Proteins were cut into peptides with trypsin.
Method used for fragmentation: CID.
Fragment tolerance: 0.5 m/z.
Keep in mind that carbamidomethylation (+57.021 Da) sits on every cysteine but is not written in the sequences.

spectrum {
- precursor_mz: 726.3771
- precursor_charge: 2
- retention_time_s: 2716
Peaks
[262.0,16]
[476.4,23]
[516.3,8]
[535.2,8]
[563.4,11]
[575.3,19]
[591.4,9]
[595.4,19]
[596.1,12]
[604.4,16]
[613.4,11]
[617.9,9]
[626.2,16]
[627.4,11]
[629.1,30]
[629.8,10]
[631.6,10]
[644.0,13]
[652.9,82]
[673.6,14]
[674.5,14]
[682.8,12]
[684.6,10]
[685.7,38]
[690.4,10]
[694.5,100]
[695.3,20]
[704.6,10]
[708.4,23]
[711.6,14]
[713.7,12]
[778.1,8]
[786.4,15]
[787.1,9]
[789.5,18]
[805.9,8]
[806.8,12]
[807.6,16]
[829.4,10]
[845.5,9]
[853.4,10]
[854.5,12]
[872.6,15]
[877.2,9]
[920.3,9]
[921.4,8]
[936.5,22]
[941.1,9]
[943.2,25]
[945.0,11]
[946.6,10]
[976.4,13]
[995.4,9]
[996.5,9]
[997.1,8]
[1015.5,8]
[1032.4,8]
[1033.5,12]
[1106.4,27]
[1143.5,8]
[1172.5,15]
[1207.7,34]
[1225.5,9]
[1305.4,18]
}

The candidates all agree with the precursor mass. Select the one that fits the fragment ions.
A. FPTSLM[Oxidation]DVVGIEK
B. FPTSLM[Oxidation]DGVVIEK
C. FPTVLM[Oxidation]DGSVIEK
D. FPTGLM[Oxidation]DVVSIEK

(D)

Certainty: 99%
Explained peaks: 652.9 -> y12++; 1207.7 -> y11+; 1106.4 -> y10+; 476.4 -> y4+; 936.5 -> y8+; 575.3 -> y5+; 789.5 -> y7+; 604.4 -> y11++; 674.5 -> y6+; 976.4 -> b9+; 1032.4 -> y9-NH3+; 516.3 -> b5+